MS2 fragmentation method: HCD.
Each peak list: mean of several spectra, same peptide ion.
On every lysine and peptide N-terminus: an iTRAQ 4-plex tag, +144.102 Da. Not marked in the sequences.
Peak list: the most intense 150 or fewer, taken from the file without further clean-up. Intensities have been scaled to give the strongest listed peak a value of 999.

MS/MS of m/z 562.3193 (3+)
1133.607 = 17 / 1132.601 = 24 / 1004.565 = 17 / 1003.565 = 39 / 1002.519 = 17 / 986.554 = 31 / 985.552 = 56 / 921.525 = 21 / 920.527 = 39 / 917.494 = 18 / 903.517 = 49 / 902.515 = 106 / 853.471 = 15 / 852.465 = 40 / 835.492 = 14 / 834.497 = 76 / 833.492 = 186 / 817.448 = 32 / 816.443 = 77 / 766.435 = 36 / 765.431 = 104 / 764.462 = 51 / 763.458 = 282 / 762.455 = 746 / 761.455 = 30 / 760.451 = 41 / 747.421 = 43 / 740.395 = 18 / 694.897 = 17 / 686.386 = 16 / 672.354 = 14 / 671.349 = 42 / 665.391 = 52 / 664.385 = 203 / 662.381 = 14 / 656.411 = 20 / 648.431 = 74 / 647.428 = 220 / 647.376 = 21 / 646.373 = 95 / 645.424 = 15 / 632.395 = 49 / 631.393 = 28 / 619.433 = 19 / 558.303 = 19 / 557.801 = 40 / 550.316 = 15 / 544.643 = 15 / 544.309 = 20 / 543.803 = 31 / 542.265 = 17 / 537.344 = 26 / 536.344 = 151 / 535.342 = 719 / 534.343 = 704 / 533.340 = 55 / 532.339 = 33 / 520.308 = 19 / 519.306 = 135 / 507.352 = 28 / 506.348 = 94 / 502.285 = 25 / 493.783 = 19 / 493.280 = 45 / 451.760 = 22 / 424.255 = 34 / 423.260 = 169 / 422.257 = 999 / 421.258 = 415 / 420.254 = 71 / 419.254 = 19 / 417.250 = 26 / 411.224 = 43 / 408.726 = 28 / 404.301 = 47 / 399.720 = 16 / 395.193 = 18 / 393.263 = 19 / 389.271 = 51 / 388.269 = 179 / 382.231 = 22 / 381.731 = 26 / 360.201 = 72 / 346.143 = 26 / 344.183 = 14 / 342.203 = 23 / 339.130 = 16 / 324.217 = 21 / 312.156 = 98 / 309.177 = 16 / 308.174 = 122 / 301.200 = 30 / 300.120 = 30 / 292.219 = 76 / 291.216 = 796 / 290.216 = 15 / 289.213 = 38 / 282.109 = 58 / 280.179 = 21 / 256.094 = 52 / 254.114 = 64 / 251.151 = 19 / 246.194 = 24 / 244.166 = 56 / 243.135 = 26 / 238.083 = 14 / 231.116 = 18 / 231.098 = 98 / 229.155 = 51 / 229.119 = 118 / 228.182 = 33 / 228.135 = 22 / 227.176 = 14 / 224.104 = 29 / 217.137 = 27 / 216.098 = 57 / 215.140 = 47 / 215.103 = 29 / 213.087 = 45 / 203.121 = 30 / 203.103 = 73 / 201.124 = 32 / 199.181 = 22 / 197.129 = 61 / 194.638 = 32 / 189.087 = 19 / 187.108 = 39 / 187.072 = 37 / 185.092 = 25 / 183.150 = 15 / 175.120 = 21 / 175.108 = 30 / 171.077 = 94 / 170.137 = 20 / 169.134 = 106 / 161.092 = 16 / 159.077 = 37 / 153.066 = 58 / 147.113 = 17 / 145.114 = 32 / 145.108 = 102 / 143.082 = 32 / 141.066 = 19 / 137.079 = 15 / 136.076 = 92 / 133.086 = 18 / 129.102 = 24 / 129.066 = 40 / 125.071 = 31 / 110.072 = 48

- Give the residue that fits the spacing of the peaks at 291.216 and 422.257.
  The spacing of 131.041 matches methionine (M), whose residue mass is 131.040.

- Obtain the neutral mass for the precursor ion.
  A neutral mass of 1683.936 Da follows from (m/z − 1.00728) × 3.

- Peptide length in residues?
  12 residues long.

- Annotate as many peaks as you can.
  291.216 (y1 +K), 422.257 (y2 +M), 535.342 (y3 +L), 664.385 (y4 +E), 765.431 (y5 +T), 852.465 (y6 +S), 308.174 (b1 +Y), 421.258 (b2 +L), 534.343 (b3 +I), 647.428 (b4 +L), 762.455 (b5 +D), 833.492 (b6 +A), 920.527 (b7 +S), 203.121 (y2-NH3(2+)), 646.373 (y4-H2O), 747.421 (y5-H2O), 902.515 (b7-H2O), 1003.565 (b8-H2O), 1132.601 (b9-H2O), 280.179 (a1), 393.263 (a2), 506.348 (a3), 619.433 (a4), 141.066 (internal AS-H2O), 159.077 (internal AS), 161.092 (internal ST-CO), 171.077 (internal ST-H2O), 187.072 (internal DA), 189.087 (internal ST), 199.181 (internal LI-CO), 201.124 (internal LD-CO), 203.103 (internal TE-CO), 213.087 (internal TE-H2O), 215.140 (internal EL-CO), 227.176 (internal LI), 229.119 (internal LD), 231.098 (internal TE), 243.135 (internal EL), 342.203 (internal ILD), 344.183 (internal TEL), 136.076 (immonium Y), 145.108 (cleaved tag), 137.079 (immonium Y M+1), 292.219 (y1 M+1), 309.177 (b1 M+1), 423.260 (y2 M+1), 507.352 (a3 M+1), 536.344 (y3 M+1), 537.344 (y3 M+2), 647.376 (y4-H2O M+1), 648.431 (b4 M+1), 665.391 (y4 M+1), 763.458 (b5 M+1), 764.462 (b5 M+2), 766.435 (y5 M+1), 834.497 (b6 M+1), 835.492 (b6 M+2), 853.471 (y6 M+1), 903.517 (b7-H2O M+1), 921.525 (b7 M+1), 1004.565 (b8-H2O M+1), 1133.607 (b9-H2O M+1)

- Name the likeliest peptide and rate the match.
  YLILDASTELMK
Estimated confidence: 0.99

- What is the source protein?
  Phospholipid scramblase (PLSCR, Q8IJH8), residues 82 to 93.

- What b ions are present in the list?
  b1, b2, b3, b4, b5, b6 and b7.